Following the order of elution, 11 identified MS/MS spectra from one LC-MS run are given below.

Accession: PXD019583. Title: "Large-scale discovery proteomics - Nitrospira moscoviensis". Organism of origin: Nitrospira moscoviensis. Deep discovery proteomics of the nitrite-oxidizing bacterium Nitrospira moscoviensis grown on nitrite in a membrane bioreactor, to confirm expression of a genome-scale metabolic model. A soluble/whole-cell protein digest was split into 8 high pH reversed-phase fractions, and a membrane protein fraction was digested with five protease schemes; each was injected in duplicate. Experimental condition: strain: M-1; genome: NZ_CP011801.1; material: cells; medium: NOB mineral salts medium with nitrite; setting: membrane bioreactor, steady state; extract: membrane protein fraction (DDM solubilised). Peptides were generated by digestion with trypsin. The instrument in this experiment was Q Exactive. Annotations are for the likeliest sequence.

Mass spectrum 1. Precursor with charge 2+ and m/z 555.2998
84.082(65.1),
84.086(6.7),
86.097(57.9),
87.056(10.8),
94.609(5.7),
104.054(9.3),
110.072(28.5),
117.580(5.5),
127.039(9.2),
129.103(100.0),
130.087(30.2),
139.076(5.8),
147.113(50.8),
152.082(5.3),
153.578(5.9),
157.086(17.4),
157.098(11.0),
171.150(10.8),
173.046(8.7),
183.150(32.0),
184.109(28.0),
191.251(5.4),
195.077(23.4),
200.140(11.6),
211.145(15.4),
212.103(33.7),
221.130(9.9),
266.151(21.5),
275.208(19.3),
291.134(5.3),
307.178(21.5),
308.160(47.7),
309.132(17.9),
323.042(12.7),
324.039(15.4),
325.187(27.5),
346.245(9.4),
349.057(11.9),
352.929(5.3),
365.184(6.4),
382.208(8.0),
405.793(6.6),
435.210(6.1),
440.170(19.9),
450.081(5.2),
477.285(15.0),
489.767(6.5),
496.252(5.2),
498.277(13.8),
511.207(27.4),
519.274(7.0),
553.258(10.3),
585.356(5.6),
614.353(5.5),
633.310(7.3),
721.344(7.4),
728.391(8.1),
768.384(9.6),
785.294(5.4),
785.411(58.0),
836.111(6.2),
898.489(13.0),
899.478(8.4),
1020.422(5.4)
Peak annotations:
Imm-K-NH3: 84.082
Imm-L/I: 86.097
a1: 87.056
Imm-M: 104.054
Imm-H: 110.072
y1-H2O: 129.103
y1-NH3: 130.087
y1: 147.113
internal-PL-CO: 183.150
a2: 184.109
b2-NH3: 195.077
internal-AK: 200.140
internal-PL: 211.145
b2: 212.103
y2: 275.208
b3-H2O: 307.178
b3-NH3: 308.160
internal-GNH: 309.132
b3: 325.187
y3: 346.245
b4-NH3: 365.184
b4: 382.208
internal-GNHM: 440.170
y4: 477.285
y9-NH3²⁺: 489.767
b5: 496.252
y9²⁺: 498.277
b6: 633.310
y6: 728.391
y7-NH3: 768.384
y7: 785.411
y8: 898.489
Best candidate: NPLGNHMAKK
Probability: 99%
Molecular formula: C47H80N16O13S
Theoretical neutral mass: 1108.5811 Da
Bonds covered: 9 of 9
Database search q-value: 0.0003
Protein: Large ribosomal subunit protein uL13 (rplM, A0A0K2GC42)

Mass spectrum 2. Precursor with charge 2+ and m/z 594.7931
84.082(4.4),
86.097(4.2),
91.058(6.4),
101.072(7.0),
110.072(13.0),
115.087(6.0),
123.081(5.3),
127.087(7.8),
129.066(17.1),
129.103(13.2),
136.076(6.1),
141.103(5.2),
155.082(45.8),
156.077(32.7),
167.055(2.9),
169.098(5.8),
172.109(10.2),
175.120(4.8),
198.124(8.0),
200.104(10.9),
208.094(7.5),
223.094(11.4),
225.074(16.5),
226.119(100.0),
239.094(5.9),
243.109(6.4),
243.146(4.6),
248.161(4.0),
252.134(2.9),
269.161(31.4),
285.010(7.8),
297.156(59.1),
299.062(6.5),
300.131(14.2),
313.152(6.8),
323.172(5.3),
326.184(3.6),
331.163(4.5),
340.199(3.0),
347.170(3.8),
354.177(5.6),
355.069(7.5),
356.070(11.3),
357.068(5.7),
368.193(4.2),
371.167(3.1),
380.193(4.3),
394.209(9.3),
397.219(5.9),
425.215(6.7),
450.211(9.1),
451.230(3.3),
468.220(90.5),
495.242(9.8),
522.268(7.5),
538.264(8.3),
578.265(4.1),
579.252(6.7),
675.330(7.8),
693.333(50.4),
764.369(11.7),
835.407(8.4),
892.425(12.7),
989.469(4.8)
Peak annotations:
a2: 101.072
Imm-H: 110.072
internal-PG-CO: 127.087
b2: 129.066
internal-AP-CO: 141.103
internal-PG: 155.082
y1: 156.077
internal-AP: 169.098
a3: 172.109
internal-PQ-CO: 198.124
b3: 200.104
internal-PQ: 226.119
y2: 243.109
a4: 269.161
b4: 297.156
y3: 300.131
internal-PAGS: 313.152
internal-PQP: 323.172
a5: 326.184
y7²⁺: 347.170
b5: 354.177
internal-AAPQ: 368.193
y4: 371.167
internal-APQP: 394.209
a6: 397.219
b6: 425.215
y5-H2O: 450.211
internal-PQPAG: 451.230
y5: 468.220
y11²⁺: 495.242
internal-PGAAPQ: 522.268
internal-PQPAGS: 538.264
y6-H2O: 578.265
y6-NH3: 579.252
y7: 693.333
y8: 764.369
y9: 835.407
y10: 892.425
Best candidate: AGAPGAAPQPAGSH
Probability: 99%
Molecular formula: C50H77N17O17
Theoretical neutral mass: 1187.5683 Da
Bonds covered: 11 of 13
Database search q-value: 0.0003
Protein: Cytochrome ubiquinol oxidase subunit I (NITMOv2_3643, A0A0K2GGF2)

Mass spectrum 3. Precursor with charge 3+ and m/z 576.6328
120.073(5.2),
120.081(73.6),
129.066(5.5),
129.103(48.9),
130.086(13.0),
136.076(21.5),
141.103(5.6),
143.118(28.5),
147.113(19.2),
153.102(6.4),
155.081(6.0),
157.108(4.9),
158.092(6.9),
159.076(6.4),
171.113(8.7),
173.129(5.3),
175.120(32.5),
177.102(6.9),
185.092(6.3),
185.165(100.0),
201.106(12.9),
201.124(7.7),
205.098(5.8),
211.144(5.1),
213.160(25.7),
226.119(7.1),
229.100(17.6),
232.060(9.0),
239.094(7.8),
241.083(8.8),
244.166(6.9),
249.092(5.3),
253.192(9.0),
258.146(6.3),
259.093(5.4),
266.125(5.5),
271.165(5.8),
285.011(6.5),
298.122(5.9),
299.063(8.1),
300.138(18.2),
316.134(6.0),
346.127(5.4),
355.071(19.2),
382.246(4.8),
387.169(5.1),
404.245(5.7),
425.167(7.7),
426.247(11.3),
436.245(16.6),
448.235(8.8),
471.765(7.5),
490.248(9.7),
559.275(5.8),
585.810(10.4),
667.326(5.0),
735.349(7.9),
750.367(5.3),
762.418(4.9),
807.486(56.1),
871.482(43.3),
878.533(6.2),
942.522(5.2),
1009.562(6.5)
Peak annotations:
y1-H2O: 157.108
y1-NH3: 158.092
y1: 175.120
a2: 185.165
b2: 213.160
internal-APG: 226.119
internal-SPM-H2O: 298.122
internal-PMA: 300.138
internal-SPM: 316.134
internal-EES: 346.127
internal-PGVK: 382.246
internal-SPMA: 387.169
y8-CH4SO²⁺: 404.245
y4-CH4SO: 426.247
y8²⁺: 436.245
y9²⁺: 471.765
y4: 490.248
y11²⁺: 585.810
y8-CH4SO: 807.486
y8: 871.482
y9: 942.522
y10-CH4SO: 1009.562
Best candidate: LVEESPMAPGVKPM[+15.9949]AR
Probability: 90%
Molecular formula: C74H126N20O23S2
Theoretical neutral mass: 1726.8746 Da
Bonds covered: 6 of 15
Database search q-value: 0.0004
Protein: Uncharacterized protein (NITMOv2_1004, A0A0K2G8Z6)

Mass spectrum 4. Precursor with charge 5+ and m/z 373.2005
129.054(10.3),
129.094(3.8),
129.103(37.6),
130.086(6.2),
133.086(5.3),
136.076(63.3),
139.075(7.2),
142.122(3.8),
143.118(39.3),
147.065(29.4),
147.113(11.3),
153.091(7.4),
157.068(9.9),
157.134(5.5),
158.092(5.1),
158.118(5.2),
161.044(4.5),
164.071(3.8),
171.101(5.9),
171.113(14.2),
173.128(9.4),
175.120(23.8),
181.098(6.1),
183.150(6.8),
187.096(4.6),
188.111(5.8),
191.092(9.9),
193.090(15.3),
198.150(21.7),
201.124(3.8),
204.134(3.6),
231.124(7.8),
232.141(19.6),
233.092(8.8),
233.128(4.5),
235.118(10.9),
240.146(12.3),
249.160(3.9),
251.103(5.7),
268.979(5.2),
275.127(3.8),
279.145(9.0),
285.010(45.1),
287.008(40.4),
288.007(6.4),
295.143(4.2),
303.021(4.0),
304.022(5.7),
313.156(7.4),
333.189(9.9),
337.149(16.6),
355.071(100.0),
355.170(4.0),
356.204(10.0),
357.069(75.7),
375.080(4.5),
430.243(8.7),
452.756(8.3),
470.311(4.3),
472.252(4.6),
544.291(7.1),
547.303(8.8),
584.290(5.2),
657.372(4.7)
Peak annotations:
Imm-Y: 136.076
a2: 143.118
y1-NH3: 158.092
b2: 171.113
y1: 175.120
y2: 232.141
y3: 333.189
y4: 430.243
y5: 544.291
y6: 657.372
Best candidate: GLYDPTGVKHHINPTGR
Probability: 90%
Molecular formula: C82H128N26O24
Theoretical neutral mass: 1860.9595 Da
Bonds covered: 7 of 16
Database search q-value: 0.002
Protein: S-adenosylmethionine synthase (metK, A0A0K2G880)

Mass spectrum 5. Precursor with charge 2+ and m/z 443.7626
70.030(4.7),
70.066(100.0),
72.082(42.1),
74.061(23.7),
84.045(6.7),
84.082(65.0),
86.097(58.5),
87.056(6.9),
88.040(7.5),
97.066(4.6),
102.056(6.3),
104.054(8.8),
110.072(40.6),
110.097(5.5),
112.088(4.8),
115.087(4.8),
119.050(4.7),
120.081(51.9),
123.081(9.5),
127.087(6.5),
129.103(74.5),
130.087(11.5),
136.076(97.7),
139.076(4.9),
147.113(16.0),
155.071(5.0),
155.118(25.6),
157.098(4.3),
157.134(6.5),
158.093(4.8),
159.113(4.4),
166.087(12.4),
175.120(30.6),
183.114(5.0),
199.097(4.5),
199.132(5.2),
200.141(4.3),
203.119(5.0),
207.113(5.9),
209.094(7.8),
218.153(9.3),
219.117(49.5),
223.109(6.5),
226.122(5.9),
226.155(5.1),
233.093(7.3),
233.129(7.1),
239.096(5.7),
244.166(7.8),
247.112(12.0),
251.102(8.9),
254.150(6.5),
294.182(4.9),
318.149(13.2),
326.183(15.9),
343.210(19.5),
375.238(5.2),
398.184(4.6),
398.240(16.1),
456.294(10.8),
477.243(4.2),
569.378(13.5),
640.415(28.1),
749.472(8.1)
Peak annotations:
Imm-P: 70.066
Imm-V: 72.082
Imm-L/I: 86.097
Imm-M: 104.054
Imm-R-NH3: 112.088
y1-NH3: 158.093
y1: 175.120
b2-CH4SO: 183.114
a2: 219.117
b2: 247.112
b3-CH4SO: 254.150
b3: 318.149
y3-NH3: 326.183
y3: 343.210
y4: 456.294
y5: 569.378
y6: 640.415
Best candidate: M[+15.9949]VALLPAR
Probability: 99%
Molecular formula: C39H71N11O10S
Theoretical neutral mass: 885.5106 Da
Bonds covered: 5 of 7
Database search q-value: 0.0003
Protein: Putative cyclase (NITMOv2_2228, A0A0K2GCQ4)

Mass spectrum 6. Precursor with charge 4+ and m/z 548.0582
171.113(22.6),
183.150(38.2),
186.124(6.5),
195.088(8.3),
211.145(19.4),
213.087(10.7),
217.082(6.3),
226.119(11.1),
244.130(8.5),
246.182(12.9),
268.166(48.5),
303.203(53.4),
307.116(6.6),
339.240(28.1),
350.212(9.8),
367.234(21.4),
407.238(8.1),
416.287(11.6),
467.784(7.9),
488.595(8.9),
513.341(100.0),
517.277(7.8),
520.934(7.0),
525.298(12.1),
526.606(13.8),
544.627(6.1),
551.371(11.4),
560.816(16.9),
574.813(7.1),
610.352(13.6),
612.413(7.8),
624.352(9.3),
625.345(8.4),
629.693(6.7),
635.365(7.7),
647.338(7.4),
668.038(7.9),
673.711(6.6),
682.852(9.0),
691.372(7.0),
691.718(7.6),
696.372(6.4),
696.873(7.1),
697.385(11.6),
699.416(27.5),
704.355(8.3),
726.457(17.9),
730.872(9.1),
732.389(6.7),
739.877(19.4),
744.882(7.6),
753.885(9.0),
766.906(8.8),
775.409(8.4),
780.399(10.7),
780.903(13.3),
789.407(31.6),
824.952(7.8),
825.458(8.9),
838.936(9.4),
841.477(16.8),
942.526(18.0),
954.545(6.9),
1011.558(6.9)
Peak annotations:
b2: 171.113
internal-PI-CO: 183.150
internal-GH: 195.088
internal-PI: 211.145
internal-TD: 217.082
internal-DK: 244.130
y2: 246.182
internal-PIG: 268.166
y3: 303.203
internal-VPIG: 367.234
y4: 416.287
b13³⁺: 488.595
y5: 513.341
b14³⁺: 526.606
y6: 612.413
b11²⁺: 624.352
y17³⁺: 635.365
y18³⁺: 673.711
y19³⁺: 697.385
y7: 726.457
b13²⁺: 732.389
b14-H2O²⁺: 780.399
b14-NH3²⁺: 780.903
b14²⁺: 789.407
b15²⁺: 838.936
y8: 841.477
y9: 942.526
Best candidate: VADKQIRIEGHTDNVPIGVK
Probability: 99%
Molecular formula: C95H161N29O30
Theoretical neutral mass: 2188.1964 Da
Bonds covered: 11 of 19
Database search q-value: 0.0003
Protein: OmpA-like domain-containing protein (NITMOv2_2507, A0A0K2GD97)

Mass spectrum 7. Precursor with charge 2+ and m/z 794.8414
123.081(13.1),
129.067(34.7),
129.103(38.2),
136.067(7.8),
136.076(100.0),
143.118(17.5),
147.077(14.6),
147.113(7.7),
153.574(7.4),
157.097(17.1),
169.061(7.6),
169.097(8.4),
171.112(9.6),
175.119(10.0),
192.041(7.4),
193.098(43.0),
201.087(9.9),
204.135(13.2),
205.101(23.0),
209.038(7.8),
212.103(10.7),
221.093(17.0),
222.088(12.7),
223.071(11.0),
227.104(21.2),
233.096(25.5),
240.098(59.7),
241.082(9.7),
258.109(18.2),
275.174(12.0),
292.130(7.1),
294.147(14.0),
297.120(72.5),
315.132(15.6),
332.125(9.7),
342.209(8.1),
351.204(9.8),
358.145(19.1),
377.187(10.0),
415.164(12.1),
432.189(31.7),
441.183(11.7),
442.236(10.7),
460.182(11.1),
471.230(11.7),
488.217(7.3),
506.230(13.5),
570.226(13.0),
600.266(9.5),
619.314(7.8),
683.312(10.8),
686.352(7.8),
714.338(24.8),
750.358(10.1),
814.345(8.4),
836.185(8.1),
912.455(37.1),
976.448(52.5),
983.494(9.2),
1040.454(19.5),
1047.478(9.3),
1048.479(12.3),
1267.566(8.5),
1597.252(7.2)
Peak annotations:
y1-H2O: 129.103
Imm-Y: 136.076
y1: 147.113
b2-H2O: 240.098
b2-NH3: 241.082
b2: 258.109
internal-GYA: 292.130
y2: 294.147
b3-H2O: 297.120
b3: 315.132
internal-PEM: 358.145
y3-CH4SO: 377.187
y3: 441.183
b4-H2O: 460.182
internal-PEMI: 471.230
y4-CH4SO: 506.230
y4: 570.226
internal-PEMIE: 600.266
y5-CH4SO: 619.314
y5: 683.312
y6: 814.345
y8-CH4SO: 976.448
y8: 1040.454
y11-CH4SO: 1267.566
Best candidate: EQGYAPEMIEM[+15.9949]M[+15.9949]K
Probability: 99%
Molecular formula: C66H105N15O24S3
Theoretical neutral mass: 1587.6619 Da
Bonds covered: 9 of 12
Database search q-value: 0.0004

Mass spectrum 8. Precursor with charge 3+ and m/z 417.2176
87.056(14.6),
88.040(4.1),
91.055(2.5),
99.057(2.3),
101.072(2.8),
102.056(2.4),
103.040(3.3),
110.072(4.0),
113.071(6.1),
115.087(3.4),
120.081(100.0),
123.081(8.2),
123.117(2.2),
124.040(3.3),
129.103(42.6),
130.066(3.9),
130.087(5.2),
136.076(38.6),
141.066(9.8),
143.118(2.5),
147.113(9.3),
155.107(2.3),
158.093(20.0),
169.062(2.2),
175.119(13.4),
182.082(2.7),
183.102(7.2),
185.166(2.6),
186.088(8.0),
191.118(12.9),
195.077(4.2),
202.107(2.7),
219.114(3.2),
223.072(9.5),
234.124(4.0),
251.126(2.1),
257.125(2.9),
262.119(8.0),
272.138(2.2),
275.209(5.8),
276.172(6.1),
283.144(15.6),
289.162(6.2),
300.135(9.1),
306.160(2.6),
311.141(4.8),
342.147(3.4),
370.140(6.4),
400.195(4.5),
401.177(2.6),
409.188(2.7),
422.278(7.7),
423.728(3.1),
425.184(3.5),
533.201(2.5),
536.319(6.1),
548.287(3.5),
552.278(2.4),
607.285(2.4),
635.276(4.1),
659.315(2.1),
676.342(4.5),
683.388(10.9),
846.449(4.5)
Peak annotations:
a1: 87.056
Imm-F: 120.081
y1-H2O: 129.103
y1-NH3: 130.087
Imm-Y: 136.076
y1: 147.113
a2: 158.093
b2-NH3: 169.062
b2: 186.088
internal-AF-CO: 191.118
internal-AF: 219.114
internal-FN-CO: 234.124
b3: 257.125
internal-FN: 262.119
y2: 275.209
internal-FK: 276.172
internal-FY-CO: 283.144
internal-FY: 311.141
internal-FNF: 409.188
y3: 422.278
y6²⁺: 423.728
internal-YFN: 425.184
y4: 536.319
b9²⁺: 552.278
y5: 683.388
y6: 846.449
Best candidate: NAAFYFNFKK
Probability: 99%
Molecular formula: C62H84N14O14
Theoretical neutral mass: 1248.6291 Da
Bonds covered: 8 of 9
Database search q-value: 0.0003
Protein: Serine-glyoxylate transaminase (sgaA, A0A0K2GGS4)

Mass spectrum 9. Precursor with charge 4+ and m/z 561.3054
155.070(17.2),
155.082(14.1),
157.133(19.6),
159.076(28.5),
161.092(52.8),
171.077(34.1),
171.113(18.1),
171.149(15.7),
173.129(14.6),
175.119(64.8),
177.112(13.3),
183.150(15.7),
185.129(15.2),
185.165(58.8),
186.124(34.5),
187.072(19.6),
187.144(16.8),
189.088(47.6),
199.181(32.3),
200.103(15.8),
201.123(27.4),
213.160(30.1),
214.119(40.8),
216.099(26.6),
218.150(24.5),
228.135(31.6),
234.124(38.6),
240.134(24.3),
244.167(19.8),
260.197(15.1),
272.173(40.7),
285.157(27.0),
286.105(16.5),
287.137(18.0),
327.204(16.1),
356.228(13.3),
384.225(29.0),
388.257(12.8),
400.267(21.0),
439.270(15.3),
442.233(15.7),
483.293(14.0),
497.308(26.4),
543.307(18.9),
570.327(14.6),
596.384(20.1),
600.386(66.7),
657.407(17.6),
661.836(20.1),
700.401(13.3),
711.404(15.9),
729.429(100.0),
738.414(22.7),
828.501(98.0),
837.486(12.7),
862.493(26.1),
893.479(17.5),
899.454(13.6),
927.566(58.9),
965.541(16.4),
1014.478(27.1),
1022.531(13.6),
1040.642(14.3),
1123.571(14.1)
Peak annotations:
a2: 161.092
b2-H2O: 171.077
b2: 189.088
y2: 244.167
b3-H2O: 286.105
y3: 400.267
internal-PTTAA: 442.233
y5: 600.386
y6: 729.429
y7: 828.501
y8: 927.566
y9: 1040.642
Best candidate: STDAEEKPTTAAIVVESLRPK
Probability: 90%
Molecular formula: C96H164N26O35
Theoretical neutral mass: 2241.1852 Da
Bonds covered: 8 of 20
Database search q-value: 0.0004
Protein: DnaK suppressor protein (Modular protein) (dksA, A0A0K2G9N8)
Likely also present: IVGGVAVINVGAATETEMKEKK/4 at m/z 561.81, with b2 213.160, b4 327.204, b6 497.308, b7 596.384, y7 893.479, y9 1123.571

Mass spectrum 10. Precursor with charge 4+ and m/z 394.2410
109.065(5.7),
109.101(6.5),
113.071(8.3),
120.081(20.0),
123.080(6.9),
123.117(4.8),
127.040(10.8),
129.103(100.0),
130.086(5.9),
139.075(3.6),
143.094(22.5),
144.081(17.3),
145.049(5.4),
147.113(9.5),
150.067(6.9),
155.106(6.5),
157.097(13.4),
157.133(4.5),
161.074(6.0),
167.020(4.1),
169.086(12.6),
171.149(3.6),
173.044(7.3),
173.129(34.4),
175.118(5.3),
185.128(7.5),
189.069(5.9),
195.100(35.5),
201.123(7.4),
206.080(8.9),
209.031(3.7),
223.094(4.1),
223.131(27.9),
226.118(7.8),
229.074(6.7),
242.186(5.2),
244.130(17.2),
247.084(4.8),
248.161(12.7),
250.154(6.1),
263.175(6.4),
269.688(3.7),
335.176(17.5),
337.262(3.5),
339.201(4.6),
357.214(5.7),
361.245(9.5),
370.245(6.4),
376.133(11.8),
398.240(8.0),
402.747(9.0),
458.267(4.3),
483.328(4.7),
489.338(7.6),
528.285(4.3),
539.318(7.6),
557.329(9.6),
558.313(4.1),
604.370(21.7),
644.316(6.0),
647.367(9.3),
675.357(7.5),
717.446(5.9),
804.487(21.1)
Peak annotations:
y1-H2O: 129.103
y1-NH3: 130.086
y1: 147.113
b2: 242.186
y2: 248.161
b3-H2O: 337.262
y3: 361.245
y7²⁺: 402.747
b5: 483.328
y4: 489.338
y5: 604.370
y6: 717.446
y7: 804.487
Best candidate: LKLAGMGVSIDKLTK
Probability: 99%
Molecular formula: C70H128N18O20S
Theoretical neutral mass: 1572.9273 Da
Bonds covered: 9 of 14
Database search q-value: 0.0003
Protein: Adenosylhomocysteinase (ahcY, A0A0K2G8F8)

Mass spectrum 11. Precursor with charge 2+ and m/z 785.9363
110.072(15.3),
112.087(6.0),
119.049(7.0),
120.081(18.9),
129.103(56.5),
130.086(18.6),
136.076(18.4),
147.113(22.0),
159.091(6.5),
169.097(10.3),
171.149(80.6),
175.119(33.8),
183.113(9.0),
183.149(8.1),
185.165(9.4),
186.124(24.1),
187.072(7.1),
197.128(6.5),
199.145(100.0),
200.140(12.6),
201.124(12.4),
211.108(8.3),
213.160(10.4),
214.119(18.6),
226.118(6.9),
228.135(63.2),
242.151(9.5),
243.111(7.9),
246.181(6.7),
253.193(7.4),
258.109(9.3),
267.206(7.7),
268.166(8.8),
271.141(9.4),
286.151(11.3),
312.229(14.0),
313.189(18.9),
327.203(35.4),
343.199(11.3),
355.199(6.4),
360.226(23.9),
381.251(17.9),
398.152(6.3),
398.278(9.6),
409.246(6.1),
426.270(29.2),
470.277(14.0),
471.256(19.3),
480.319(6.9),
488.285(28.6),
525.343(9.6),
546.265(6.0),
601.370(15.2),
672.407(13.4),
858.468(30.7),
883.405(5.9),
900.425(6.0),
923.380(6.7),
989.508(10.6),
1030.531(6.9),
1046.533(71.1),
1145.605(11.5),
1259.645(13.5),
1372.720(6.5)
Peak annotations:
y1-H2O: 129.103
y1-NH3: 130.086
y1: 147.113
a2: 171.149
internal-VL-CO: 185.165
internal-NV-CO: 186.124
internal-GE: 187.072
b2: 199.145
internal-LN-CO: 200.140
internal-VL: 213.160
internal-NV: 214.119
internal-LN: 228.135
internal-IQ: 242.151
internal-QN: 243.111
y2: 246.181
internal-GEA: 258.109
internal-NVG: 271.141
b3: 312.229
internal-AIQ: 313.189
internal-VLN: 327.203
y3-NH3: 343.199
y3: 360.226
a4: 398.278
b4-NH3: 409.246
b4: 426.270
y4-H2O: 470.277
y4-NH3: 471.256
y4: 488.285
b5: 525.343
y5: 601.370
y6: 672.407
y8: 858.468
y9: 989.508
y10: 1046.533
y11: 1145.605
y12: 1259.645
y13: 1372.720
Best candidate: VVLNVGMGEAIQNVK
Probability: 99%
Molecular formula: C68H119N19O21S
Theoretical neutral mass: 1569.8549 Da
Bonds covered: 12 of 14
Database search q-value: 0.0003
Protein: Large ribosomal subunit protein uL5 (rplE, A0A0K2G9J7)